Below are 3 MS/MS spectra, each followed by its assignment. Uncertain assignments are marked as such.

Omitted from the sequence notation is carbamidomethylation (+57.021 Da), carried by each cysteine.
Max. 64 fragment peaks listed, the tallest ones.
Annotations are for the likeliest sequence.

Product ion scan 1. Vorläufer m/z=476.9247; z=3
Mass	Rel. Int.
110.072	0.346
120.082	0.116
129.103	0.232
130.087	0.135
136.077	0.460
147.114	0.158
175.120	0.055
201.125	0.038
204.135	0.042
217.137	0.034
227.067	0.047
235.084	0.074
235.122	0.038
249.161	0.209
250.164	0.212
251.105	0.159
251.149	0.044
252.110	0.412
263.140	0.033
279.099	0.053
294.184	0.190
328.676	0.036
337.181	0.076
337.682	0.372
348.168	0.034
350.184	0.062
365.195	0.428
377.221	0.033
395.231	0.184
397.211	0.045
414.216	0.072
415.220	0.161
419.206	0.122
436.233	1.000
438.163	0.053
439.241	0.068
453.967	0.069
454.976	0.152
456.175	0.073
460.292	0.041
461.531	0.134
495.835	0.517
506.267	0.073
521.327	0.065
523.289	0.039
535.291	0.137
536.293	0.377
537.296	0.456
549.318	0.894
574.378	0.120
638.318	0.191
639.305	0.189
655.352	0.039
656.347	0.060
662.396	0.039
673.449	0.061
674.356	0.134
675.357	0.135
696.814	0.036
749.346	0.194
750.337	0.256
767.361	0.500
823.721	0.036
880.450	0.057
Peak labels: 147.114 y1 +K; 294.184 y2 +F; 395.231 y3 +T; 523.289 y4 +Q; 638.318 y5 +D; 767.361 y6 +Q[Deamidated]; 880.450 y7 +I; 252.110 b2 +NH; 365.195 b3 +I; 436.233 b4 +A; 549.318 b5 +I; 662.396 b6 +I; 129.103 y1-H2O; 130.087 y1-NH3; 377.221 y3-H2O; 506.267 y4-NH3; 749.346 y6-H2O; 750.337 y6-NH3; 235.084 b2-NH3; 348.168 b3-NH3; 419.206 b4-NH3; 110.072 imm(H); 120.082 imm(F)
Candidates, best first: {"NHIAIIQ[Deamidated]DQTFK": 0.80, "NHIAIIQDQ[Deamidated]TFK": 0.15}
Neutral mass: 1427.752 Da

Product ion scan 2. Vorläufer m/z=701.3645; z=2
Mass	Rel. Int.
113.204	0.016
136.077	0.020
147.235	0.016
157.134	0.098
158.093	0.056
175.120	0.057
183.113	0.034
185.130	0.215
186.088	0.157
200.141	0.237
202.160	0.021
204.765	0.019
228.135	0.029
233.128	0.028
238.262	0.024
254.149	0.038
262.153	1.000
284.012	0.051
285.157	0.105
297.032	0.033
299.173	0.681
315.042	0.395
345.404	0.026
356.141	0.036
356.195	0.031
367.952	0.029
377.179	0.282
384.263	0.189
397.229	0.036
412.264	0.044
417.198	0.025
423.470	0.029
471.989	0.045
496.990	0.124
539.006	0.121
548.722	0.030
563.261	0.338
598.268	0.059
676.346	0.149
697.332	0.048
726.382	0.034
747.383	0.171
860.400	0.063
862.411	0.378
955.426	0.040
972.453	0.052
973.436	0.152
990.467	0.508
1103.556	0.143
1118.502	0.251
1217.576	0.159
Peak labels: 175.120 y1 +R; 262.153 y2 +S; 377.179 y3 +N[Deamidated]; 563.261 y4 +W; 676.346 y5 +I; 747.383 y6 +A; 862.411 y7 +D; 990.467 y8 +Q; 1103.556 y9 +I; 185.130 b2 +IA; 299.173 b3 +N; 726.382 b7; 158.093 y1-NH3; 972.453 y8-H2O; 973.436 y8-NH3; 157.134 a2; 186.088 internal AN; 200.141 internal NI-CO; 228.135 internal NI; 356.195 internal NIQ
Candidates, best first: {"IANIQDAIWN[Deamidated]SR": 0.99}
Modified residues: deamidation on N10; Theoretical neutral mass: 1400.7048 Da; Intensity explained: 69%; Bond coverage: 10 of 11; Neutral mass: 1400.714 Da

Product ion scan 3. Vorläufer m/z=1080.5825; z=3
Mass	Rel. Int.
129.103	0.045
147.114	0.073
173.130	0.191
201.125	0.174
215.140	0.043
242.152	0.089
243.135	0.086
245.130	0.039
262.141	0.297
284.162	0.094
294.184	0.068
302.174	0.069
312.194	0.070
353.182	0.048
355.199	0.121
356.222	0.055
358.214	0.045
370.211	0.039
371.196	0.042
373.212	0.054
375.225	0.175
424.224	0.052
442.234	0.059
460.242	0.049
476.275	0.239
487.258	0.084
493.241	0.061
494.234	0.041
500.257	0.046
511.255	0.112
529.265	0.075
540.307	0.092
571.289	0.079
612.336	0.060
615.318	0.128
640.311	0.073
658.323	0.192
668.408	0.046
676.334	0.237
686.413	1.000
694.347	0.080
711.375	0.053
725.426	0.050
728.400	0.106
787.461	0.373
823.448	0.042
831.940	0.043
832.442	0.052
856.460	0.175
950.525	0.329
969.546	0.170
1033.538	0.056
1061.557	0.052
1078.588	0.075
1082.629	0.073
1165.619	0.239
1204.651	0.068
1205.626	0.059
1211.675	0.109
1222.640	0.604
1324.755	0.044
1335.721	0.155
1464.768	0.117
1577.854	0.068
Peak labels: 147.114 y1 +K; 262.141 y2 +D; 375.225 y3 +I; 476.275 y4 +T; 686.413 y6 +PL; 787.461 y7 +T; 950.525 y8 +Y; 1078.588 y9 +Q; 1165.619 y10 +S; 1222.640 y11 +G; 1335.721 y12 +L; 1464.768 y13 +E; 1577.854 y14 +L; 201.125 b2 +TV; 302.174 b3 +T; 373.212 b4 +A; 460.242 b5 +S; 694.347 b7 +SF; 129.103 y1-H2O; 668.408 y6-H2O; 1061.557 y9-NH3; 284.162 b3-H2O; 355.199 b4-H2O; 442.234 b5-H2O; 529.265 b6-H2O; 676.334 b7-H2O; 1033.538 b10-H2O; 173.130 a2; 215.140 internal LT; 242.152 internal QL; 243.135 internal LE; 245.130 internal FP; 294.184 internal TPL-H2O; 312.194 internal TPL; 353.182 internal LEQ-H2O; 356.222 internal LLE; 358.214 internal PFL; 370.211 internal QLQ; 371.196 internal LEQ; 487.258 internal PFLE; 540.307 internal PLTID; 615.318 internal PFLEQ; 728.400 internal PFLEQL
Candidates, best first: {"TVTASSFPFLEQLQLLELGSQYTPLTIDK": 0.99}
Modified residues: none; Theoretical neutral mass: 3238.7013 Da; Intensity explained: 79%; Bond coverage: 18 of 28; Neutral mass: 3238.726 Da

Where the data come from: Sampled organism(s): Homo sapiens. The proteins underwent trypsin digestion. Fragmentation technique: HCD.